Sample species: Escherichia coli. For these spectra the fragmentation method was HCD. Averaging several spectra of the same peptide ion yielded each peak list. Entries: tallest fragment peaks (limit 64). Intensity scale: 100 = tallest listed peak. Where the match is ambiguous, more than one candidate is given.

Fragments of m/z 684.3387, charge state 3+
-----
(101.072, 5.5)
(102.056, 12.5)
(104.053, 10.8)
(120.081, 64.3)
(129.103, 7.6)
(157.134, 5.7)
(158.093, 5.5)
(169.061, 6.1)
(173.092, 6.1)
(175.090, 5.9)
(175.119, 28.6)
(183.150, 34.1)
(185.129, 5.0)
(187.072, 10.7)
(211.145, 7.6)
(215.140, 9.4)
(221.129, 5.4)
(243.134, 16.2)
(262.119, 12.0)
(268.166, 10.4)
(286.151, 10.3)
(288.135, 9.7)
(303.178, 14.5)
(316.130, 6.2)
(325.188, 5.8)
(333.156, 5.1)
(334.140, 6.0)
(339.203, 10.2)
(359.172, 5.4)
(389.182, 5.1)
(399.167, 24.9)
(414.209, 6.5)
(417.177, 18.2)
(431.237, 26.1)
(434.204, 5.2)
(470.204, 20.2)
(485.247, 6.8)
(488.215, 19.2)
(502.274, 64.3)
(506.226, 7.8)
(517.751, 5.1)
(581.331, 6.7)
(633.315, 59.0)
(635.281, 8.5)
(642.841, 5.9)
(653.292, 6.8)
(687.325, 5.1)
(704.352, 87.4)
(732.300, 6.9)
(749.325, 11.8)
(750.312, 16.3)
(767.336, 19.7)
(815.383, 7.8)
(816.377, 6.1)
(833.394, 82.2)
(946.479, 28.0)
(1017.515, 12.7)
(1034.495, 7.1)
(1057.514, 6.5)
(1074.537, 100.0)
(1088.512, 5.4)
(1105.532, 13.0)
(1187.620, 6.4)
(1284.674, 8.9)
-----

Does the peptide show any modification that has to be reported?
None to report.

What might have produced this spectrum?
{"EGFTAFNPIGALEAMAQQR": 0.99}

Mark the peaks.
1074.537 is y10, 704.352 is y6, 833.394 is y7, 502.274 is y4, 120.081 is F immonium, 633.315 is y5, 183.150 is internal PI-CO, 175.119 is y1, 946.479 is y8, 431.237 is y3, 767.336 is b7, 488.215 is b5-H2O, 417.177 is b4-H2O, 750.312 is b7-NH3, 243.134 is internal LE, 303.178 is y2, 1105.532 is b11, 1017.515 is y9, 102.056 is a1, 262.119 is internal FN, 749.325 is b7-H2O, 104.053 is M immonium, 187.072 is b2, 268.166 is internal PIG, 286.151 is y2-NH3, 339.203 is internal PIGA, 215.140 is internal LE-CO, 1284.674 is y12, 635.281 is b6-H2O, 815.383 is y7-H2O, 506.226 is b5, 211.145 is internal PI, 1034.495 is b10, 485.247 is y4-NH3, 653.292 is b6, 581.331 is internal PIGALE, 414.209 is y3-NH3, 1057.514 is y10-NH3, 1187.620 is y11, 316.130 is b3-H2O, 173.092 is internal TA, 816.377 is y7-H2O iso1, 169.061 is b2-H2O, 334.140 is b3, 642.841 is y12++, 325.188 is internal NPI, 157.134 is internal AL-CO, 101.072 is Q immonium, 158.093 is y1-NH3, 359.172 is internal FNP, 1088.512 is b11-NH3, 434.204 is internal TAFN, 687.325 is y6-NH3, 333.156 is internal AFN, 185.129 is internal AL